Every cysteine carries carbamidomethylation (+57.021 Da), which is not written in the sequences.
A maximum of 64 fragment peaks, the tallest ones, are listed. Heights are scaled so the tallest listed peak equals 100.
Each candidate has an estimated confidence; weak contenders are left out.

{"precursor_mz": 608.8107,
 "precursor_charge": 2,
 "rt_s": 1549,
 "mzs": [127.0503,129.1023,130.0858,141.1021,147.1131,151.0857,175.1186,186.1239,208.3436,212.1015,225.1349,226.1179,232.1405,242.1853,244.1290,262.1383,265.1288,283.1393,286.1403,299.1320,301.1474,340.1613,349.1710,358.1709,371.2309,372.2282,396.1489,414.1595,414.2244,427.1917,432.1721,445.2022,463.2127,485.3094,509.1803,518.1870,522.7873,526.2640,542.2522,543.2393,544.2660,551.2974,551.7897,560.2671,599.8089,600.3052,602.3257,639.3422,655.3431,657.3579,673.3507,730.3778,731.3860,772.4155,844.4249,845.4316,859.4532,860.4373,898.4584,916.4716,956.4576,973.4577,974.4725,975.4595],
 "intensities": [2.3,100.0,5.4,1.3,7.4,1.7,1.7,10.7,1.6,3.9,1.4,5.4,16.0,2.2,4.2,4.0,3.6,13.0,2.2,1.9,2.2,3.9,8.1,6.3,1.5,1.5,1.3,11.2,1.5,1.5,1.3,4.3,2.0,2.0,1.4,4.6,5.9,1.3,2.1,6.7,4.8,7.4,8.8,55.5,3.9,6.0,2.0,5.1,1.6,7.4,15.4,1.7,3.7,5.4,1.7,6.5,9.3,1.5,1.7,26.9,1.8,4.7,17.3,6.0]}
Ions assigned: 147.1131: y1 +K, 262.1383: y2 +D, 349.1710: y3 +S, 463.2127: y4 +N, 560.2671: y5 +P, 673.3507: y6 +L, 772.4155: y7 +V, 859.4532: y8 +S, 916.4716: y9 +G, 522.7873: y10++ +K, 551.2974: y11++ +G, 301.1474: b3 +N(+0.98)GK, 358.1709: b4 +G, 445.2022: b5 +S, 544.2660: b6 +V, 657.3579: b7 +L, 129.1023: y1-H2O, 130.0858: y1-NH3, 244.1290: y2-H2O, 542.2522: y5-H2O, 543.2393: y5-NH3, 655.3431: y6-H2O, 898.4584: y9-H2O, 283.1393: b3-H2O, 340.1613: b4-H2O, 427.1917: b5-H2O, 526.2640: b6-H2O, 639.3422: b7-H2O, 599.8089: parent-H2O++, 600.3052: parent-NH3++, 186.1239: int GK, 212.1015: int PN, 299.1320: int PNS, 414.1595: int PNSD
Possible peptides:
1. N(+0.98)GKGSVLPNSDK - confident
PTMs: deamidation on N1
Molecular formula: C50H85N15O20
Calculated monoisotopic mass: 1215.6095 Da
Error: -2.2 ppm
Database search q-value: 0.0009
Organism: Homo sapiens
Measured neutral mass: 1215.607 Da
Order not fixed by the main ion series: none

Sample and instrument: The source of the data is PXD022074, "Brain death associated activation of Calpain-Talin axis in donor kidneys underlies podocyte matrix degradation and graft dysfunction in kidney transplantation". Sample from Homo sapiens. The sample: run type: fraction series; material: kidney cortex biopsy, pooled; fraction: gel slice 23. Proteins were subjected to digestion with trypsin. MS used: Q Exactive HF.